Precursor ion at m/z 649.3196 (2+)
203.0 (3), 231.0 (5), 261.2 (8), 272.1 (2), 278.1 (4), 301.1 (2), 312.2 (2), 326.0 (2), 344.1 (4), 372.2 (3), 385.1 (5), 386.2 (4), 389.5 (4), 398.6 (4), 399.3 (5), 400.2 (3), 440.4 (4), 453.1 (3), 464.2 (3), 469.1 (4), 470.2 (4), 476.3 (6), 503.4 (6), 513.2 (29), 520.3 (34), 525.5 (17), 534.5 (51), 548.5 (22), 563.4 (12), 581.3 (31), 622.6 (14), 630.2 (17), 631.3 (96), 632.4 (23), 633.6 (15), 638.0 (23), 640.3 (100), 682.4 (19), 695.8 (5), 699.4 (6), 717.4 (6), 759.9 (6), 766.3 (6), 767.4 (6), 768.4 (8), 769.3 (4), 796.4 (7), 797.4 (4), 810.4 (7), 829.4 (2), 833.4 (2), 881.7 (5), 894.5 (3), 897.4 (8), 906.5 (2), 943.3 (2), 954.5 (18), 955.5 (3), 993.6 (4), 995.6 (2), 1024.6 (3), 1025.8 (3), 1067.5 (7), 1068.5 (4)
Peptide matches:
  TELGSQTPESSR(+6), probability 99%
Modified residues: a heavy SILAC label on R12; Intensity explained: 40%; Bonds covered: 7 of 11; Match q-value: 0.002; Source protein: KAT8 regulatory NSL complex subunit 2 (KANSL2, Q9H9L4); Precursor neutral mass: 1296.625 Da; Order not shown by the fragments: T1-E2, P8-E9, S10-R12
What each peak is: 640.3 parent-H2O^2, 534.5 y10^2, 581.3 y5, 682.4 y6, 954.5 y9, 525.5 y10-H2O^2, 897.4 y8, 1067.5 y10, 810.4 y7, 796.4 b8-H2O, 717.4 b7, 231.0 b2, 344.1 b3, 1068.5 y10 isotope, 955.5 y9 isotope, 203.0 a2, 943.3 b9

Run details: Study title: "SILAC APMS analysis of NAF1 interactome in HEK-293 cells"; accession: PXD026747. Sample: Homo sapiens. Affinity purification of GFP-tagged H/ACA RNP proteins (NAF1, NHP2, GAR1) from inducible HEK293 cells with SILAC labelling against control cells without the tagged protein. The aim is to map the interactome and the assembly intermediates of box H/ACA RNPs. Conditions of this sample: strain: Flp-In T-REx 293; material: cells; time: 3 h induction. Enzyme used for proteolysis: trypsin. Instrument for these spectra: LTQ Orbitrap Elite. Expect fragment mass errors of up to 0.5 m/z.